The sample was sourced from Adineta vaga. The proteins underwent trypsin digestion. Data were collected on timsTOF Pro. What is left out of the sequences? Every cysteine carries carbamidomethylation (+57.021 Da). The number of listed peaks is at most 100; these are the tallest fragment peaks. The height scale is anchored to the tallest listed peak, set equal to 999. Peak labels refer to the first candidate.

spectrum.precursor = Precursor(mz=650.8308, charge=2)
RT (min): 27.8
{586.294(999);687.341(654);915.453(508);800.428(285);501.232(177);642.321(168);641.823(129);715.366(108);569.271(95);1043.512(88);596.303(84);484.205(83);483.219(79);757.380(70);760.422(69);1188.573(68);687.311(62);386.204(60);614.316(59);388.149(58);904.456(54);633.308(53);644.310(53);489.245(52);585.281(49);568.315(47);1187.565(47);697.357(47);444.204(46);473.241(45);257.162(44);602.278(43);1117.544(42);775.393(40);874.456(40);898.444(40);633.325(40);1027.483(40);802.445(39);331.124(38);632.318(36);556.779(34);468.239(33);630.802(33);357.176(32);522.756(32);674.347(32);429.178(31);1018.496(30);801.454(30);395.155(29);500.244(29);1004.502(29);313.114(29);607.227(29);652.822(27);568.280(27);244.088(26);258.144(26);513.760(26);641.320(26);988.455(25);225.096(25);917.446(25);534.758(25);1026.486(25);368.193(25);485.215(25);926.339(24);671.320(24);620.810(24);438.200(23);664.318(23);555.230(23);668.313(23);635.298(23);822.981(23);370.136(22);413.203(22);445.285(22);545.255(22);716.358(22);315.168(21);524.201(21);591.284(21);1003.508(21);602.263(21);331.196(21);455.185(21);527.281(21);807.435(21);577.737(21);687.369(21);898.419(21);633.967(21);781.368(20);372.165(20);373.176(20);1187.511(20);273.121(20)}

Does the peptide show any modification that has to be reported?
No, none to report.

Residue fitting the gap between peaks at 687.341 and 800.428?
A residue mass of 113.084, that of leucine or isoleucine (L/I), matches the observed gap of 113.087.

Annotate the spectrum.
586.294 y5; 687.341 y6; 915.453 y8; 800.428 y7; 501.232 b5; 642.321 precursor-17(2+); 641.823 precursor-18(2+); 715.366 b7; 569.271 y5-17; 1043.512 y9; 596.303 b6-18; 484.205 b5-17; 483.219 b5-18; 1188.573 y11 isotope; 386.204 b4; 614.316 b6; 388.149 internal GSQD; 489.245 y4; 585.281 y11-18(2+); 1187.565 y11; 697.357 b7-18; 331.124 internal SQD; 357.176 internal QDL; 313.114 internal SQD-18; 568.280 y5-18; 258.144 b3; 1026.486 y9-17; 368.193 b4-18; 687.369 a7; 898.419 y8-17; 273.121 internal GSQ

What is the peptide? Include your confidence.
LGSQDLTPNEAR (secure, 99%)

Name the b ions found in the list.
b3, b4, b5, b6 and b7.